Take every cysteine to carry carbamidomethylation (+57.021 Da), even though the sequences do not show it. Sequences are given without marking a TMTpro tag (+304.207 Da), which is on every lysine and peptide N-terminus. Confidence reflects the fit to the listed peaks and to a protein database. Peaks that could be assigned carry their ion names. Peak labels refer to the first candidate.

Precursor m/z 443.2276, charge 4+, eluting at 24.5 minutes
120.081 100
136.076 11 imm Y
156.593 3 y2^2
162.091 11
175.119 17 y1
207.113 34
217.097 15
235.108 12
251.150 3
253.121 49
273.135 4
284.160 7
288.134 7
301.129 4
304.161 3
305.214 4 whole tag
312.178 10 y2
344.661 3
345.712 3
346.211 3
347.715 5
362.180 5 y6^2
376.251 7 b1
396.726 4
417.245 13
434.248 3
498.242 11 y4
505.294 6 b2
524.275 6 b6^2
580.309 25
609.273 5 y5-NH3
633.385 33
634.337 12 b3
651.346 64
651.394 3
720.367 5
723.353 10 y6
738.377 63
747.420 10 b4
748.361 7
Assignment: AEELHYPQGEHR
Assignment confidence: almost certain
Could also be: none in contention
Modifications: only the fixed ones; Calculated mass: 1768.8817 Da; Precursor mass error: -0.2 ppm; Explained intensity: 20%; Backbone bonds with an ion: 8 of 11; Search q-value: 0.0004; Species: Mus musculus; Observed mass: 1768.881 Da; Order not shown by the fragments: H5-Y6, P7-Q8, G9-E10

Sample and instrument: Organism(s): Mus musculus. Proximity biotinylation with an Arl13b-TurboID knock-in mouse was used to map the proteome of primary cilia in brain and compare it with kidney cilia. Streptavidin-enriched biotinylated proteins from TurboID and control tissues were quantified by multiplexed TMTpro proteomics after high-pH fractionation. Sample details: extract: streptavidin-enriched biotinylated proteins; fraction: fraction 2. The digest was prepared with trypsin. Fragment ions were generated by HCD.